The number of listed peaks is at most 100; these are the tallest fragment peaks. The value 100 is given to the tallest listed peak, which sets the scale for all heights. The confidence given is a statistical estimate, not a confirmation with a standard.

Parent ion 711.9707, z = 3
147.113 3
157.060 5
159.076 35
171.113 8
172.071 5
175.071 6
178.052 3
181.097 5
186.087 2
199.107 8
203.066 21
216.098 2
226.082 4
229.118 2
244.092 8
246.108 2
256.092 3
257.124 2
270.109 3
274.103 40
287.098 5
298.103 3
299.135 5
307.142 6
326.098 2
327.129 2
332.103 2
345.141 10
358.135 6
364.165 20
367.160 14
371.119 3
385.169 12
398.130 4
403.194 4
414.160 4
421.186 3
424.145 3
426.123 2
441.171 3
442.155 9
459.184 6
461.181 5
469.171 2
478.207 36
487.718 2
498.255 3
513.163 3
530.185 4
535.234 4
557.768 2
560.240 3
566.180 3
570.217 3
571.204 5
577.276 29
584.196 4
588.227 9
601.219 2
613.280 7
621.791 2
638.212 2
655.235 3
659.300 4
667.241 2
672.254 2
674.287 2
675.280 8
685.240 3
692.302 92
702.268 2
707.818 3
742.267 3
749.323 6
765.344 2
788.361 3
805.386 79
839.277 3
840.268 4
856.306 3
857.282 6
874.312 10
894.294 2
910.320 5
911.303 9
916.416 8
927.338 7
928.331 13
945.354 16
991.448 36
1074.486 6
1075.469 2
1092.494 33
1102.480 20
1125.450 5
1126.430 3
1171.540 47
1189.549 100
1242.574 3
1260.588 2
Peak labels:
147.113,y1 +K
307.142,y2 +C(cam)
364.165,y3 +G
478.207,y4 +N
577.276,y5 +V
692.302,y6 +D
805.386,y7 +I
403.194,y7^2
991.448,y8 +E(cam)
1092.494,y9 +T
1189.549,y10 +P
1260.588,y11 +A
203.066,b2 +SD
274.103,b3 +A
345.141,b4 +A
459.184,b5 +N
588.227,b6 +E
702.268,b7 +N
874.312,b9 +GD
945.354,b10 +A
461.181,y4-17
674.287,y6-18
675.280,y6-17
788.361,y7-17
487.718,y8-17^2
1074.486,y9-18
1075.469,y9-17
1171.540,y10-18
1242.574,y11-18
621.791,y11-18^2
707.818,y13-18^2
256.092,b3-18
327.129,b4-18
441.171,b5-18
442.155,b5-17
570.217,b6-18
571.204,b6-17
685.240,b7-17
742.267,b8-17
856.306,b9-18
857.282,b9-17
927.338,b10-18
928.331,b10-17
1125.450,b12-18
1126.430,b12-17
175.071,a2
246.108,a3
171.113,internal-PT-28
172.071,internal-NG
181.097,internal-PT-18
186.087,internal-AN
199.107,internal-PT
216.098,internal-NE-28
226.082,internal-NE-18
229.118,internal-ID
244.092,internal-NE
257.124,internal-AAN
287.098,internal-NGD
332.103,internal-NGC(cam)
358.135,internal-NEN
367.160,internal-PTE(cam)-18
385.169,internal-PTE(cam)
498.255,internal-PTE(cam)I
613.280,internal-PTE(cam)ID
Potential peptides:
  SDAANENGDAPTE(cam)IDVNGC(cam)K 90%
Modified residues: carbamidomethylation on E13 and carbamidomethylation on C19
Precursor error: -0.6 ppm
Cleavages seen: 17 of 19
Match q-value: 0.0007
Protein: Conserved repeat domain protein (Fjoh_3952, A5FCV7)
Species: Flavobacterium johnsoniae
Stretches of unproven order: S1-D2, G8-D9

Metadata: The sample derives from Flavobacterium johnsoniae. Experimental condition: strain: CJ1827 (streptomycin-resistant derivative of ATCC 17061); material: cell lysate; medium: Casitone Yeast Extract (CYE); extract: anti-GFP co-immunoprecipitation after DSSO cross-linking. Proteins were cut into peptides with trypsin. The instrument used was Q Exactive Plus. Peaks come from MaxQuant's processed lists, in which most multiply charged fragments are given as 1+.